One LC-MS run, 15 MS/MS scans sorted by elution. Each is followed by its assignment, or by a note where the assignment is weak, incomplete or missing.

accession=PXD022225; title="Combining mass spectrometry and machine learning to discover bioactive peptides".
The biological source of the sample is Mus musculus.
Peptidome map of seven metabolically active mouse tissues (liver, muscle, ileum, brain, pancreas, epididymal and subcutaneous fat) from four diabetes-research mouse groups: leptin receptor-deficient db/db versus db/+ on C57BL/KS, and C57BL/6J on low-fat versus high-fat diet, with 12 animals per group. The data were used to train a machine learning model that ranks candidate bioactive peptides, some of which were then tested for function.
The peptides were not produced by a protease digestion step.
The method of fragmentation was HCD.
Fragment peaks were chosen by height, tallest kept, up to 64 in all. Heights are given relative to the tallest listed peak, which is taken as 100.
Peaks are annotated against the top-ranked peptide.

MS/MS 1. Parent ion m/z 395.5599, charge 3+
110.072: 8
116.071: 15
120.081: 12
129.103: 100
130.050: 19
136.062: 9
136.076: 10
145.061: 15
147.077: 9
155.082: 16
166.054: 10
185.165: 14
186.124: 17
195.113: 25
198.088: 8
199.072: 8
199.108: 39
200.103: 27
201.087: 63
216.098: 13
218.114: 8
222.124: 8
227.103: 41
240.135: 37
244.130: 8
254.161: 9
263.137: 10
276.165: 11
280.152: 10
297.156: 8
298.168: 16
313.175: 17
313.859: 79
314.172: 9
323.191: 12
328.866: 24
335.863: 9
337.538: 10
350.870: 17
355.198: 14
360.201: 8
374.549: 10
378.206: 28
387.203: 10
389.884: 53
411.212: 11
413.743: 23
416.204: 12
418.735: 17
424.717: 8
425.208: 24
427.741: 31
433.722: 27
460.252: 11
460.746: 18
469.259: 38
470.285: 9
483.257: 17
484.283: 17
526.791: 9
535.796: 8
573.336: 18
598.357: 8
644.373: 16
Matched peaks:
- 218.114: y2
- 227.103: b2
- 355.198: b3
- 378.206: b7++
- 427.741: b8++
- 484.283: b9++
- 200.103: y2-H2O
- 201.087: y2-NH3
- 314.172: y3-NH3
- 598.357: y6-NH3
- 535.796: y10-NH3++
- 418.735: b8-H2O++
- 199.108: a2
- 389.884: p-NH3+++
Matches:
  PEKSQGKVLQA, probability 99%

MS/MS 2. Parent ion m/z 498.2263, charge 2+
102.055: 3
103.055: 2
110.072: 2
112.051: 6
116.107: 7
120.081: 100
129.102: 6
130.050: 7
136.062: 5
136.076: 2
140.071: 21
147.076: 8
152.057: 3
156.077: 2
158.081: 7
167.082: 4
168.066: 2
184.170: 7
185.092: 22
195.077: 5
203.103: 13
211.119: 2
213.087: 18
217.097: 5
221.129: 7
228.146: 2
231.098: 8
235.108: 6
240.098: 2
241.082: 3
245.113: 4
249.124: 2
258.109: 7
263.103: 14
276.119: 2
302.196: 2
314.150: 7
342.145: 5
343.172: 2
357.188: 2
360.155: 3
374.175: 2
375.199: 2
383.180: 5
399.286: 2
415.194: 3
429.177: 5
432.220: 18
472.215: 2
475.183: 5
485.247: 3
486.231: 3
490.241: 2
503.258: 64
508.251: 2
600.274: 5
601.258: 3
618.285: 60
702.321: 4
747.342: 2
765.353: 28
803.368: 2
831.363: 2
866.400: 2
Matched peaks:
- 147.076: y1
- 276.119: y2
- 432.220: y3
- 503.258: y4
- 618.285: y5
- 765.353: y6
- 383.180: y6++
- 866.400: y7
- 231.098: b2
- 130.050: y1-NH3
- 258.109: y2-H2O
- 415.194: y3-NH3
- 485.247: y4-H2O
- 486.231: y4-NH3
- 600.274: y5-H2O
- 601.258: y5-NH3
- 747.342: y6-H2O
- 374.175: y6-H2O++
- 213.087: b2-H2O
- 360.155: b3-H2O
- 475.183: b4-H2O
- 702.321: b6-H2O
- 831.363: b7-H2O
- 102.055: a1
- 203.103: a2
- 221.129: int(TF-CO)
- 228.146: int(AR)
- 235.108: int(FD-CO)
- 249.124: int(TF)
- 263.103: int(FD)
- 343.172: int(DAR)
- 357.188: int(ARE)
- 472.215: int(DARE)
- 490.241: int(FDAR)
- 120.081: immonium F
Matches:
  ETFDAREQ, probability 99%

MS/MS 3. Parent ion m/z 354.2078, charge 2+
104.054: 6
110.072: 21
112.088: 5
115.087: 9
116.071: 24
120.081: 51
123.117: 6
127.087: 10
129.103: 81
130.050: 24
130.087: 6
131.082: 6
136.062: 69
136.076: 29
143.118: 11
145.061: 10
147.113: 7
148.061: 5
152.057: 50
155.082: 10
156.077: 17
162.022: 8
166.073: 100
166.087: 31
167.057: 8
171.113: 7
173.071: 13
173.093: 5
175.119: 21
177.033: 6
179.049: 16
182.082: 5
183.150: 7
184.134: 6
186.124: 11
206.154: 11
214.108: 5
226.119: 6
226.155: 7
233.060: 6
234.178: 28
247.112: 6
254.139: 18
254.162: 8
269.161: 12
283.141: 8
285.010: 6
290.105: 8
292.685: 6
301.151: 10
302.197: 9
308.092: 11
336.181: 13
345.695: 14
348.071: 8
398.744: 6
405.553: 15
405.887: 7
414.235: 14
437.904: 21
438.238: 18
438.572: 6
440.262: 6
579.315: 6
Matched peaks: nothing assigned
Matches: unknown

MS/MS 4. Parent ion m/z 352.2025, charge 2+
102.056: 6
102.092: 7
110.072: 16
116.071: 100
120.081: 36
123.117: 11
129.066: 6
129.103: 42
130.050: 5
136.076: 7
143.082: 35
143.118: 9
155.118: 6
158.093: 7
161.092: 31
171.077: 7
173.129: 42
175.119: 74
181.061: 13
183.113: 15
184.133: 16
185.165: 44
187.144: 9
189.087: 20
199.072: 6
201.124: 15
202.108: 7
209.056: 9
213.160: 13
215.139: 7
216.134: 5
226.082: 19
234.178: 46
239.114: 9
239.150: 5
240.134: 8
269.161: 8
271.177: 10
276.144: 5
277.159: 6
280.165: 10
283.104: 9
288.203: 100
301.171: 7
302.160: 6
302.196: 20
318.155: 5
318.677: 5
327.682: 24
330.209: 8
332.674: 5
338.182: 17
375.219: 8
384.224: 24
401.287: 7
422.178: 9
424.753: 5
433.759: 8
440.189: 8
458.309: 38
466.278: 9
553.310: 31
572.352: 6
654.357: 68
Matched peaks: nothing assigned
Matches: no confident match

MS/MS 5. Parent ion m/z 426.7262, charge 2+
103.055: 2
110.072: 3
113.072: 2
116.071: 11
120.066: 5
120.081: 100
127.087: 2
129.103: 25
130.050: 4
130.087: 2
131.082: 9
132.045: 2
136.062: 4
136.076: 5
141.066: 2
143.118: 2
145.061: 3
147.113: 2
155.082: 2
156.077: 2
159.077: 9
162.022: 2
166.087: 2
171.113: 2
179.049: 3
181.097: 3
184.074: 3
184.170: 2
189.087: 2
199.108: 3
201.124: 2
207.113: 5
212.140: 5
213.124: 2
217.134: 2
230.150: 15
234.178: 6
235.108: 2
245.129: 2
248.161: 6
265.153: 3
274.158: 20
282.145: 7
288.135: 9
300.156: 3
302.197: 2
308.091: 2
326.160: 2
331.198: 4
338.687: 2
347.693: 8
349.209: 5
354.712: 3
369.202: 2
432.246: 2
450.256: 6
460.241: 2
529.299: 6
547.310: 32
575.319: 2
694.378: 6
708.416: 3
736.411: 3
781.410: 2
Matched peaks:
- 120.066: y1
- 248.161: y2
- 349.209: y3
- 450.256: y4
- 547.310: y5
- 274.158: y5++
- 694.378: y6
- 347.693: y6++
- 781.410: y7
- 159.077: b2
- 230.150: y2-H2O
- 331.198: y3-H2O
- 432.246: y4-H2O
- 529.299: y5-H2O
- 265.153: y5-H2O++
- 338.687: y6-H2O++
- 141.066: b2-H2O
- 288.135: b3-H2O
- 131.082: a2
- 171.113: int(PT-CO)
- 181.097: int(PT-H2O)
- 199.108: int(PT)
- 207.113: int(SF-CO)
- 217.134: int(FP-CO)
- 235.108: int(SF)
- 245.129: int(FP)
- 282.145: int(PTT-H2O)
- 300.156: int(PTT)
- 120.081: immonium F
Matches:
  ASFPTTKT, probability 99%

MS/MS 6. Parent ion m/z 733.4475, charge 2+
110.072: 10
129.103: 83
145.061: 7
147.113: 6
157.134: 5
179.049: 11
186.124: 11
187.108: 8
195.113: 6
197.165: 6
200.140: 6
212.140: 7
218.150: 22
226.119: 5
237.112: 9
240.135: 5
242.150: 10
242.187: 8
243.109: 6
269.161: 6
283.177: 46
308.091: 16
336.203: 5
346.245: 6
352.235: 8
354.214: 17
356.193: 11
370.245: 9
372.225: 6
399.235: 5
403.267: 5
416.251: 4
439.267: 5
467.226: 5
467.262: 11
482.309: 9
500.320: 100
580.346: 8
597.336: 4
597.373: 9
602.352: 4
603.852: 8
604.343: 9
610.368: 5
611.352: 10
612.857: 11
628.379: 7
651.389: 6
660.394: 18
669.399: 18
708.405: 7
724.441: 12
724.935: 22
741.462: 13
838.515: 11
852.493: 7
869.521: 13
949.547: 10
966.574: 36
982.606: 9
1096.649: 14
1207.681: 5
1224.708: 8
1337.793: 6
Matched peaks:
- 147.113: y1
- 218.150: y2
- 346.245: y3
- 403.267: y4
- 500.320: y5
- 628.379: y6
- 741.462: y7
- 869.521: y8
- 982.606: y9
- 1096.649: y10
- 1224.708: y11
- 612.857: y11++
- 1337.793: y12
- 669.399: y12++
- 242.187: b2
- 370.245: b3
- 597.373: b5
- 838.515: b7
- 966.574: b8
- 660.394: b12++
- 129.103: y1-H2O
- 200.140: y2-H2O
- 611.352: y6-NH3
- 852.493: y8-NH3
- 1207.681: y11-NH3
- 604.343: y11-NH3++
- 352.235: b3-H2O
- 467.262: b4-NH3
- 580.346: b5-NH3
- 708.405: b6-NH3
- 354.214: b6-H2O++
- 949.547: b8-NH3
- 651.389: b12-H2O++
- 724.441: p-H2O++
- 724.935: p-NH3++
- 186.124: int(GK)
- 226.119: int(QP)
- 242.150: int(LQ)
- 243.109: int(QN)
- 283.177: int(PGK)
- 356.193: int(LQN)
Matches:
  KLQNLQLQPGKAK, probability 99%

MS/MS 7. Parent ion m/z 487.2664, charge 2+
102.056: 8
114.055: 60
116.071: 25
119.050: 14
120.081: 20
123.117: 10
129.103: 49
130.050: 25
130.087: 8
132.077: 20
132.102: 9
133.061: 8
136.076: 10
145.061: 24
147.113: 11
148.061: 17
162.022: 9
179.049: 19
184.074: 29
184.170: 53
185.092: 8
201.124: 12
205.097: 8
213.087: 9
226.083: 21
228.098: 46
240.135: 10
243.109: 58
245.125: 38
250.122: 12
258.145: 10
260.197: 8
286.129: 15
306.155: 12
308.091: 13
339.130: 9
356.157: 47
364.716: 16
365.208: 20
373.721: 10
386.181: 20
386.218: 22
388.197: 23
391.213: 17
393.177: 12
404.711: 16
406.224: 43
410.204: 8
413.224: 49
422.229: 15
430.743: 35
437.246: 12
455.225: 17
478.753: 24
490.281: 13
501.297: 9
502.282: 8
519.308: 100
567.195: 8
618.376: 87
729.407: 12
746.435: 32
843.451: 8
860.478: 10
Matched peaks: nothing assigned
Matches: no confident match

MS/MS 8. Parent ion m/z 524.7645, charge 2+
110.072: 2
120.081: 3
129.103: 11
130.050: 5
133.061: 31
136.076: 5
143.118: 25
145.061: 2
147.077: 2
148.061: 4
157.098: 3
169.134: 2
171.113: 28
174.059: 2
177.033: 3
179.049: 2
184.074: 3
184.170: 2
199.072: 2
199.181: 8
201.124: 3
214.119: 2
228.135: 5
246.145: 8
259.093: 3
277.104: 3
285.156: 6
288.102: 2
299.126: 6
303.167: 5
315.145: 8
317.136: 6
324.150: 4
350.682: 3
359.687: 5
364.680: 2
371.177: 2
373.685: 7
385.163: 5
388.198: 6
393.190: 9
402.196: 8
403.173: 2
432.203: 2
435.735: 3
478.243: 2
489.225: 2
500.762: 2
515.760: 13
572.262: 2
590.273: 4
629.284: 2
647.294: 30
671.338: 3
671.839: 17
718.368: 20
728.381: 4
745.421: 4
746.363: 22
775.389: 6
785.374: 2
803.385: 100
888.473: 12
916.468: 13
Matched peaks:
- 133.061: y2
- 246.145: y3
- 303.167: y4
- 432.203: b4
- 489.225: b5
- 590.273: b6
- 647.294: b7
- 324.150: b7++
- 746.363: b8
- 373.685: b8++
- 803.385: b9
- 402.196: b9++
- 916.468: b10
- 228.135: y3-H2O
- 285.156: y4-H2O
- 572.262: b6-H2O
- 629.284: b7-H2O
- 315.145: b7-H2O++
- 364.680: b8-H2O++
- 785.374: b9-H2O
- 393.190: b9-H2O++
- 478.243: b11-H2O++
- 718.368: a8
- 775.389: a9
- 888.473: a10
- 515.760: p-H2O++
- 129.103: int(GV-CO)
- 143.118: int(GL-CO)
- 145.061: int(GS)
- 157.098: int(GV)
- 171.113: int(GL)
- 214.119: int(GVG)
Matches:
  RGSMGTGVGLGG, probability 98%

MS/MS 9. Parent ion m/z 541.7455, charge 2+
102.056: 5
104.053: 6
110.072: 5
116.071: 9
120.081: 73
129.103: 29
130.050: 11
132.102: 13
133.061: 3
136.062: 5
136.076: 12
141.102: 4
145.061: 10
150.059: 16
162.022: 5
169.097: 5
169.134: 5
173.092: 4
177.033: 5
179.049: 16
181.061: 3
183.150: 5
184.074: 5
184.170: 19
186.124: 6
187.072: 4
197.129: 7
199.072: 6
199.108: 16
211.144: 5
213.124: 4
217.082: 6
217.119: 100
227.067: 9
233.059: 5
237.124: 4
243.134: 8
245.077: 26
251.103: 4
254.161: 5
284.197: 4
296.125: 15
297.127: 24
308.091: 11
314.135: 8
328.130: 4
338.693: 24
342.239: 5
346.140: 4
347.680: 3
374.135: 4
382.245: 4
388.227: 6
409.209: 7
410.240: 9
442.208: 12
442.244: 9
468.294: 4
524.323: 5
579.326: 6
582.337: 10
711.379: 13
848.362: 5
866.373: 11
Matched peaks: nothing assigned
Matches: none found

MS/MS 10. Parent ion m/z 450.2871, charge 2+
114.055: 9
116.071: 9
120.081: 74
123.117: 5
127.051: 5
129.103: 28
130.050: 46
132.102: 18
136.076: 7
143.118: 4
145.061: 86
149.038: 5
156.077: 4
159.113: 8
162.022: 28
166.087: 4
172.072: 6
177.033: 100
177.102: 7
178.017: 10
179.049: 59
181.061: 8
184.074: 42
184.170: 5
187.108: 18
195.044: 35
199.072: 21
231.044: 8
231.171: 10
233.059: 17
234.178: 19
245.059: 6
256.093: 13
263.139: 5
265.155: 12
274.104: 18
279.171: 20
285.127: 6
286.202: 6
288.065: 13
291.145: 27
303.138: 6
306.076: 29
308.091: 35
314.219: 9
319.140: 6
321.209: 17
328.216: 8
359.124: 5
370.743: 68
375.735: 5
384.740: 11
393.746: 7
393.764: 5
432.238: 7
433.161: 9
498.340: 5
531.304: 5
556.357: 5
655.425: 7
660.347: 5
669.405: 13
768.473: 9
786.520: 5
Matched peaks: nothing assigned
Matches: no reliable match

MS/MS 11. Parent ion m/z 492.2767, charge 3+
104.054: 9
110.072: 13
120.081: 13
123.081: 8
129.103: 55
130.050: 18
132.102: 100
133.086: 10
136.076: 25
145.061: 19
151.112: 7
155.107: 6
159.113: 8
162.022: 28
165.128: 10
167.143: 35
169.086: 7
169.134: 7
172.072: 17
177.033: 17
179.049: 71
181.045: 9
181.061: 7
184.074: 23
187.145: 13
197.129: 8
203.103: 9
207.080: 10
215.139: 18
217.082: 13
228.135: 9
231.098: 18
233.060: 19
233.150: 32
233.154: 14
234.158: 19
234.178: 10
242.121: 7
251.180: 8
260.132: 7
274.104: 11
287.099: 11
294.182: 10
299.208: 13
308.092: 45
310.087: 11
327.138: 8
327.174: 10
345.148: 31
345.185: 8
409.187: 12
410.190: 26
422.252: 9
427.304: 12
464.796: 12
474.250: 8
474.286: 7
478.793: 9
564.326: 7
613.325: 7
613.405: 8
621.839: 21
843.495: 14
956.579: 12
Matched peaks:
- 132.102: y1
- 233.150: y2
- 299.208: b3
- 427.304: b4
- 613.405: b6
- 843.495: b8
- 422.252: b8++
- 956.579: b9
- 478.793: b9++
- 564.326: b11++
- 621.839: b12++
- 215.139: y2-H2O
- 613.325: b12-NH3++
- 274.104: int(GDT)
- 287.099: int(NGD)
Matches:
  KGIKSVTELNGDTI, probability 99%

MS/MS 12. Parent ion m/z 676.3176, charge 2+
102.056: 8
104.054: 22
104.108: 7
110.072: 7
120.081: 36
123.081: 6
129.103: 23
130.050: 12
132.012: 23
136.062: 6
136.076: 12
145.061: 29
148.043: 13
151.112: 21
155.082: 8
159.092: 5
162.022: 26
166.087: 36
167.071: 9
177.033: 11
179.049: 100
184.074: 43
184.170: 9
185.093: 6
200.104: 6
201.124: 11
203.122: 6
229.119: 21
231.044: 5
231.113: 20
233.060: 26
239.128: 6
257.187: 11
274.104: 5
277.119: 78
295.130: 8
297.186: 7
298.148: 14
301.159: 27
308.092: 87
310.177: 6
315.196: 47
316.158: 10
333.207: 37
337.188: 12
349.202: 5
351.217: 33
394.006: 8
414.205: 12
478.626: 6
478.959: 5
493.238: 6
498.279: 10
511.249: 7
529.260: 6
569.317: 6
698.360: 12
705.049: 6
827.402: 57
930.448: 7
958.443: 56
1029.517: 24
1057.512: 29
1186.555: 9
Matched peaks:
- 166.087: y1
- 295.130: y2
- 498.279: b4
- 569.317: b5
- 698.360: b6
- 827.402: b7
- 414.205: b7++
- 958.443: b8
- 1057.512: b9
- 529.260: b9++
- 1186.555: b10
- 277.119: y2-H2O
- 930.448: a8
- 1029.517: a9
- 102.056: immonium E
- 104.054: immonium M
- 120.081: immonium F
Matches:
  RNVQAEEMVEF, probability 98%

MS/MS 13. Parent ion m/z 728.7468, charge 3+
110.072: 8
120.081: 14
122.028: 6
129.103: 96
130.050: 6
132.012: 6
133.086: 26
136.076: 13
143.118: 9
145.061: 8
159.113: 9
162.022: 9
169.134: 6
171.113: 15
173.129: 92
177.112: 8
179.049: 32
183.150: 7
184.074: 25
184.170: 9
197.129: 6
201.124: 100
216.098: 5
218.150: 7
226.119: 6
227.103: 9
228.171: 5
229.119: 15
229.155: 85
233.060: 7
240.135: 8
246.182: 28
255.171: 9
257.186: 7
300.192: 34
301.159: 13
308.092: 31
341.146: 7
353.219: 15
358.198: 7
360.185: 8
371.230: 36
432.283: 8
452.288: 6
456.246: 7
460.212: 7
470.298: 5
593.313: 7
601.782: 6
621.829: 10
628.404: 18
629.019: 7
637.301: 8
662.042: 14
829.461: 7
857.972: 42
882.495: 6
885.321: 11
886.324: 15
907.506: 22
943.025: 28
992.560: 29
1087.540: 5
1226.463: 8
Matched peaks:
- 246.182: y2
- 173.129: y3++
- 432.283: y4
- 628.404: y6
- 829.461: y17++
- 857.972: y18++
- 907.506: y19++
- 943.025: y20++
- 629.019: y20+++
- 992.560: y21++
- 662.042: y21+++
- 201.124: b2
- 300.192: b3
- 371.230: b4
- 470.298: b5
- 228.171: y2-H2O
- 229.155: y2-NH3
- 353.219: b4-H2O
- 452.288: b5-H2O
- 143.118: int(VA-CO)
- 145.061: int(GS)
- 169.134: int(PV-CO)
- 171.113: int(VA)
- 197.129: int(PV)
- 227.103: int(EP)
Matches:
  TVVAVGSGGKGKSGEIEPVSVKV, probability 90%

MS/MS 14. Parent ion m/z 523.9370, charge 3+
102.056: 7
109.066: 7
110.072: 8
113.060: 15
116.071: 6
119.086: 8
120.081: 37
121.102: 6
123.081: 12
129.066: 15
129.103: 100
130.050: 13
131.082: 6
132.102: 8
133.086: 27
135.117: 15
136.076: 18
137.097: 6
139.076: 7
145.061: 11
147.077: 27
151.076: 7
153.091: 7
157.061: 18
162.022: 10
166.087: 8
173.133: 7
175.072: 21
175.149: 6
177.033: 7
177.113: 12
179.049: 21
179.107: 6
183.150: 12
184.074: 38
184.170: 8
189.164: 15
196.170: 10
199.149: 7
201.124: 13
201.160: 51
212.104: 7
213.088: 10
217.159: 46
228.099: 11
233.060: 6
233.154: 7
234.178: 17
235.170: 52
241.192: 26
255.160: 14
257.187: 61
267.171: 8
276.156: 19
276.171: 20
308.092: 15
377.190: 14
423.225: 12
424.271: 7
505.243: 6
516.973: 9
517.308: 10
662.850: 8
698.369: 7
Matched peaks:
- 276.156: y2
- 423.225: y3
- 662.850: y12++
- 698.369: y13++
- 175.072: b2
- 130.050: y1-H2O
- 157.061: b2-H2O
- 228.099: b3-H2O
- 147.077: a2
- 102.056: immonium E
- 120.081: immonium F
Matches:
  SSAGDGFKANLVFKE, probability 85%

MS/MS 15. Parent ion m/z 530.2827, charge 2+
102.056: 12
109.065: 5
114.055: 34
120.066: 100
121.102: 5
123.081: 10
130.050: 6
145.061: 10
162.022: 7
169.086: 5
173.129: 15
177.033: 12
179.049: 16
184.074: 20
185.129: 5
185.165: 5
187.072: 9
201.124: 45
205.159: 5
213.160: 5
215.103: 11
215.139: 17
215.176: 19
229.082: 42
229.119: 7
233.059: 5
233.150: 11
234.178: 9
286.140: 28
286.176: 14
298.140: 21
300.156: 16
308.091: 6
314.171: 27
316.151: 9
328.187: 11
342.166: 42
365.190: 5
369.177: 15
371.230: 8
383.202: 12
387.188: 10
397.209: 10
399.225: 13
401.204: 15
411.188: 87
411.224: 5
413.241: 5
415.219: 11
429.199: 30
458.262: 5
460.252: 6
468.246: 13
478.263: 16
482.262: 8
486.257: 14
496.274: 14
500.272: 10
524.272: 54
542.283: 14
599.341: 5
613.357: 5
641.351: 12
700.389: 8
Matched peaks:
- 120.066: y1
- 233.150: y2
- 114.055: b1
- 229.082: b2
- 342.166: b3
- 429.199: b4
- 542.283: b5
- 641.351: b6
- 102.056: y1-H2O
- 215.139: y2-H2O
- 286.176: y3-H2O
- 401.204: y4-H2O
- 500.272: y5-H2O
- 613.357: y6-H2O
- 700.389: y7-H2O
- 411.188: b4-H2O
- 524.272: b5-H2O
- 314.171: a3
- 173.129: int(LS-CO)
- 185.129: int(AL)
- 185.165: int(LV-CO)
- 187.072: int(DA)
- 201.124: int(LS)
- 213.160: int(LV)
- 215.103: int(VD)
- 229.119: int(DL)
- 286.140: int(VDA)
- 298.140: int(DLS-H2O)
- 300.156: int(DAL)
- 316.151: int(DLS)
- 328.187: int(LVD)
- 399.225: int(LVDA)
- 415.219: int(SLVD)
Matches:
  [Acetyl]-ADLSLVDALT, probability 99%